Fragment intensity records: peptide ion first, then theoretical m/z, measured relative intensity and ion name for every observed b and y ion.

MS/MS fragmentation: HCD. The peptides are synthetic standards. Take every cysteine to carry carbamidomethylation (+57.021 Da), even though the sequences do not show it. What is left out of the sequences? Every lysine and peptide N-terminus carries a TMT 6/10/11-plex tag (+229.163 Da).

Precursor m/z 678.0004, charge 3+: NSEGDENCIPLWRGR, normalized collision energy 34
```text
175.119  11 y1
232.140  11 y2
344.213  11 b1
392.732  44 y6 2+
560.288  22 b3
586.311  33 y9 2+
650.833  100 y10 2+
732.336  67 b5
736.857  22 y12 2+
784.458  56 y6
861.379  33 b6
975.422  22 b7
1135.452  11 b8
```

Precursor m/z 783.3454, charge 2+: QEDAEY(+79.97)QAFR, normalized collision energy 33
```text
175.119  58 y1
322.187  17 y2
358.229  35 b1
393.224  12 y3
487.271  30 b2
521.283  6 y4
602.298  100 b3
673.335  15 b4
764.313  23 y5
802.378  48 b5
893.355  6 y6
964.392  77 y7
1045.408  17 b6
1079.419  19 y8
1173.466  15 b7
1208.462  11 y9
1244.503  17 b8
1391.572  15 b9
```

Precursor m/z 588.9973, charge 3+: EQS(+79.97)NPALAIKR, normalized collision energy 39
```text
175.119  100 y1
266.692  6 y2 2+
323.234  5 y3 2+
358.753  13 y4 2+
359.213  61 b1
415.295  5 y5 2+
450.813  9 y6 2+
487.271  35 b2
499.340  66 y7 2+
532.377  8 y2
645.461  9 y3
716.498  38 y4
768.313  15 b4
829.582  18 y5
900.619  9 y6
997.672  20 y7
```

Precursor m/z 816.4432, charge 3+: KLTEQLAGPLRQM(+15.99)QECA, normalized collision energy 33
```text
250.086  28 y2
294.218  6 b1 2+
350.760  9 b2 2+
379.128  3 y3
401.284  14 b3 2+
465.805  43 b4 2+
507.187  1 y4
529.834  100 b5 2+
574.763  3 y9 2+
586.376  78 b6 2+
603.274  2 y10 2+
621.895  60 b7 2+
650.405  32 b8 2+
700.512  2 b2
755.474  6 b10 2+
801.560  2 b3
833.524  7 b11 2+
897.554  4 b12 2+
930.602  5 b4
938.382  2 y7
971.071  3 b13 2+
1035.101  3 b14 2+
1058.661  6 b5
1099.622  5 b15 2+
1148.519  4 y9
1171.745  4 b6
1205.540  8 y10
1242.782  4 b7
1276.577  6 y11
1299.804  2 b8
1389.661  2 y12
```